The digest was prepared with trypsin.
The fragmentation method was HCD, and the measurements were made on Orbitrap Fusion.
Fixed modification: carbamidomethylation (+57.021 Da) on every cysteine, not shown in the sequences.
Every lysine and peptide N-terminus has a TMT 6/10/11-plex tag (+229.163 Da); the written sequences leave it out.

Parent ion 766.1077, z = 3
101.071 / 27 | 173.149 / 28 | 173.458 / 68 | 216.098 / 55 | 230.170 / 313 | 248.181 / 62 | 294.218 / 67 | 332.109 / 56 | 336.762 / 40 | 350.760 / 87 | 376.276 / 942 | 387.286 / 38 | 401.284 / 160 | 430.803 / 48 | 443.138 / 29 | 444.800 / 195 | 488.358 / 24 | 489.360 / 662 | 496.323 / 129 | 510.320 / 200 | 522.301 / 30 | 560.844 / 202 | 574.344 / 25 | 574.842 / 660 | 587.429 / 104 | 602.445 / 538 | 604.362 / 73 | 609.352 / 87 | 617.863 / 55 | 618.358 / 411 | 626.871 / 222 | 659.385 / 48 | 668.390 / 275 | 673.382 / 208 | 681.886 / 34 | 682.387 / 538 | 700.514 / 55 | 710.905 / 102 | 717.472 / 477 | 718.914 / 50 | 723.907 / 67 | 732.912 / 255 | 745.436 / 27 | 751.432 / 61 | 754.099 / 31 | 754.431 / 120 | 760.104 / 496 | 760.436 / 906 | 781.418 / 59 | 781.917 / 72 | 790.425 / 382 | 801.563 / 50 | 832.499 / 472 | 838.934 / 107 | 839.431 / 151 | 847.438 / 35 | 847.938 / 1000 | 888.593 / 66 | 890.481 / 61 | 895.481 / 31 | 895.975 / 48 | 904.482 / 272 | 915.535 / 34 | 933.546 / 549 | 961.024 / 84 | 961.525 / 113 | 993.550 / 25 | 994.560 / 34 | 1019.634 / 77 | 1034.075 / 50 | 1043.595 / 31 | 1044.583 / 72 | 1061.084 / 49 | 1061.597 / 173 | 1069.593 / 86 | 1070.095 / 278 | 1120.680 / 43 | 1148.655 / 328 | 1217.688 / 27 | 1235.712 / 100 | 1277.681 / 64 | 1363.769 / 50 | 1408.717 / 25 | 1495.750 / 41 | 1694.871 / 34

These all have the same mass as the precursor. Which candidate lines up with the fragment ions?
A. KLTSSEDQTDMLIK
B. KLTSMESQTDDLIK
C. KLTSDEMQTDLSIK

Answer: B

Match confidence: 99%
Annotated peaks: 847.938 is b11^2+ | 376.276 is y1 | 760.436 is parent-17^3+ | 489.360 is y2 | 574.842 is b6^2+ | 933.546 is y6 | 682.387 is b8^2+ | 602.445 is y3 | 760.104 is parent-18^3+ | 717.472 is y4 | 832.499 is y5 | 618.358 is b7^2+ | 790.425 is b10^2+ | 1148.655 is parent^2+ | 230.170 is whole tag | 904.482 is b12^2+ | 732.912 is b9^2+ | 673.382 is b8-18^2+ | 510.320 is b5^2+ | 444.800 is b4^2+ | 1061.597 is y7 | 401.284 is b3^2+ | 839.431 is b11-17^2+ | 961.525 is b13^2+ isotope | 838.934 is b11-18^2+ | 587.429 is b1 | 1235.712 is b7 | 350.760 is b2^2+ | 609.352 is b7-18^2+ | 961.024 is b13^2+ | 1019.634 is b5 | 1044.583 is y7-17 | 781.917 is b10-17^2+ | 294.218 is b1^2+ | 723.907 is b9-18^2+ | 888.593 is b4 | 1277.681 is y9 | 781.418 is b10-18^2+ | 332.109 is internal TDD | 216.098 is internal SQ | 700.514 is b2 | 1363.769 is b8 | 801.563 is b3 | 895.975 is b12-17^2+ | 1495.750 is y11 | 915.535 is y6-18 | 1694.871 is b11 | 895.481 is b12-18^2+ | 1043.595 is y7-18 | 522.301 is y7-18^2+ | 101.071 is immonium Q | 1217.688 is b7-18 | 1408.717 is y10